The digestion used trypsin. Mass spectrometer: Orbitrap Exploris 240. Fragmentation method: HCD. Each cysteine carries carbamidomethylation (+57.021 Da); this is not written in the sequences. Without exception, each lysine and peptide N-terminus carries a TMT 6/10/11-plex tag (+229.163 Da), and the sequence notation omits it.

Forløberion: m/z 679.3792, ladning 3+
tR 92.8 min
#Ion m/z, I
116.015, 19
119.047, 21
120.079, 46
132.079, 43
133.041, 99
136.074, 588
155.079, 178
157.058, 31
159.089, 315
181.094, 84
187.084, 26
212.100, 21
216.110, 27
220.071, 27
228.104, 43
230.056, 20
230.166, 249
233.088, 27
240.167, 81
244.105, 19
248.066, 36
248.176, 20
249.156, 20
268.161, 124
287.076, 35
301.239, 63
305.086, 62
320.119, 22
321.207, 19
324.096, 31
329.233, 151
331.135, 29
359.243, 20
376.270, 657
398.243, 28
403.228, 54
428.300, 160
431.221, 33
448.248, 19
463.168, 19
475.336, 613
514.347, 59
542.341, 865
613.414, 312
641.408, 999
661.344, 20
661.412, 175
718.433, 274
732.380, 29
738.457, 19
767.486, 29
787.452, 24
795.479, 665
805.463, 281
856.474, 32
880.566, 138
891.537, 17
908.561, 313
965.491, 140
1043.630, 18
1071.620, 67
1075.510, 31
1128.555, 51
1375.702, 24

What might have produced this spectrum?
VVNVPGLYCSGWVK
Estimated confidence: 0.90

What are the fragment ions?
133.04 -> imm C(cam), 136.07 -> imm Y, 155.08 -> int. PG, 159.09 -> imm W, 216.11 -> int. GW-CO, 220.07 -> int. CS-CO, 230.06 -> int. CS-H2O, 230.17 -> whole tag, 244.11 -> int. GW, 248.07 -> int. CS, 268.16 -> int. PGL, 287.08 -> int. CSG-H2O, 301.24 -> a1, 305.09 -> int. CSG, 324.10 -> int. YC, 329.23 -> b1, 331.14 -> int. SGW, 359.24 -> y1-NH3, 376.27 -> y1, 428.30 -> b2, 431.22 -> int. PGLY, 475.34 -> y2, 514.35 -> a3, 542.34 -> b3, 613.41 -> a4, 641.41 -> b4, 661.41 -> y3, 718.43 -> y4, 738.46 -> b5, 767.49 -> a6, 787.45 -> y5-H2O, 795.48 -> b6, 805.46 -> y5, 880.57 -> a7, 891.54 -> b7-NH3, 908.56 -> b7, 965.49 -> y6, 1043.63 -> a8, 1071.62 -> b8, 1128.56 -> y7, 1375.70 -> b11

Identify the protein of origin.
NADPH:adrenodoxin oxidoreductase, mitochondrial (Fdxr, Q61578), residues 390 to 403.